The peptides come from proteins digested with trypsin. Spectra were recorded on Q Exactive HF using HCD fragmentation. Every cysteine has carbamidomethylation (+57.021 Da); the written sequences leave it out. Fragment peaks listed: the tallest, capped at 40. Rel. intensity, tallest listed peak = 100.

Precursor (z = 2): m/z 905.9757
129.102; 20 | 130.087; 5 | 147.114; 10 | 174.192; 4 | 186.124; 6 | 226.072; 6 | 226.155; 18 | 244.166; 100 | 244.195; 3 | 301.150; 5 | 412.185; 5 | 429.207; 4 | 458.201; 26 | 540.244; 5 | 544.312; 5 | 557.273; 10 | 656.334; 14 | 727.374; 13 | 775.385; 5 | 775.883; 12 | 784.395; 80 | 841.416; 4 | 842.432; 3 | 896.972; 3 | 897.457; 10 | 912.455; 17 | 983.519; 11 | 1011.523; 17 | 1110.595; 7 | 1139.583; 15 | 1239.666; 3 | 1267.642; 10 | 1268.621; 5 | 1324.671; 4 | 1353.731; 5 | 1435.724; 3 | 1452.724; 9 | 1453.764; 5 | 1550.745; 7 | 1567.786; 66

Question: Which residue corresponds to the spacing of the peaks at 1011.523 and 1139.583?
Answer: Observed 128.060, residue mass 128.059, matched to glutamine (Q).

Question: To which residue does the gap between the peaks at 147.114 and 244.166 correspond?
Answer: Spacing 97.052 -> proline (P), residue mass 97.053.

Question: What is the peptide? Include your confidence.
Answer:
1. REGDVVAGQVQQGKDPK | near certain

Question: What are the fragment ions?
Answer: {"147.114": "y1", "244.166": "y2", "544.312": "y5", "458.201": "b4", "557.273": "b5", "656.334": "b6", "727.374": "b7", "784.395": "b8", "912.455": "b9", "1011.523": "b10", "1139.583": "b11", "1267.642": "b12", "1324.671": "b13", "1567.786": "b15", "129.102": "y1-H2O", "130.087": "y1-NH3", "226.155": "y2-H2O", "540.244": "b5-NH3", "1435.724": "b14-NH3", "1550.745": "b15-NH3", "775.385": "b15-H2O²⁺", "775.883": "b15-NH3²⁺", "896.972": "precursor-H2O²⁺", "897.457": "precursor-NH3²⁺", "186.124": "int. GK", "301.150": "int. GKD", "429.207": "int. QGKD"}

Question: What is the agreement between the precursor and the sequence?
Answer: The computed m/z is 905.9739; the error is therefore +1.9 ppm.

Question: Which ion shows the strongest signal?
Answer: The m/z 244.166 peak is y2, meaning the last 2 residues (PK), charge 1+.

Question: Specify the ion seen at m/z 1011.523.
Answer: m/z 1011.523, ion b10, the first 10 residues (REGDVVAGQV), charge 1+.